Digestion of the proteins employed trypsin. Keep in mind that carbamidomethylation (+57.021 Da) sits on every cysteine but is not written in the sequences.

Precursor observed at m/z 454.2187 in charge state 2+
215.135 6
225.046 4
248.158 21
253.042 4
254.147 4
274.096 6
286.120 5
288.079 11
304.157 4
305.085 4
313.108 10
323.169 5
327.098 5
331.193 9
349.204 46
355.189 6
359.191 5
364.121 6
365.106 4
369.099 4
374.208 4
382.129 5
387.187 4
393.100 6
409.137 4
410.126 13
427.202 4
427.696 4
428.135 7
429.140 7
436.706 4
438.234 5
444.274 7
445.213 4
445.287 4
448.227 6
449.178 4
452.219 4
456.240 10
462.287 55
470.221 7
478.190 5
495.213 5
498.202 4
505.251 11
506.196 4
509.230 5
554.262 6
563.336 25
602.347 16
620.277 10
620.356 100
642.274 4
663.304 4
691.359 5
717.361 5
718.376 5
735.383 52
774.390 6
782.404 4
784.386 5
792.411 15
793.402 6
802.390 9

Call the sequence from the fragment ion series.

The precursor's neutral mass is 906.423 Da, given m/z 454.2187 and charge 2+.

y series from the C-terminal end, starting value H2O + H+ (19.018):
y2 248.158: +229.140 = maybe K + T; order not shown
y3 349.204: +101.046 = T
y4 462.287: +113.083 = L/I
y5 563.336: +101.049 = T
y6 620.356: +57.020 = G
y7 735.383: +115.027 = D
y8 792.411: +57.028 = G
Delta (MH+ - last y): 115.02 = D

What the steps support is DGDGTLT(229.140 Da); they leave the rest open. L stands for leucine or isoleucine, which have the same mass.

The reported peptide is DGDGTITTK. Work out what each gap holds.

TK weighs 229.143, for the gap of 229.140.
Its calculated mass is 906.429 Da, and the precursor gives 906.423.

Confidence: 0.99
Assignments: 248.16 (y2), 349.20 (y3), 462.29 (y4), 563.34 (y5), 620.36 (y6), 735.38 (y7), 792.41 (y8), 288.08 (b3), 331.19 (y3-H2O), 444.27 (y4-H2O), 602.35 (y6-H2O), 717.36 (y7-H2O), 359.19 (y7-H2O^2), 774.39 (y8-H2O), 428.14 (b5-H2O), 642.27 (b7-H2O), 445.21 (precursor-H2O^2), 387.19 (int(DGTI))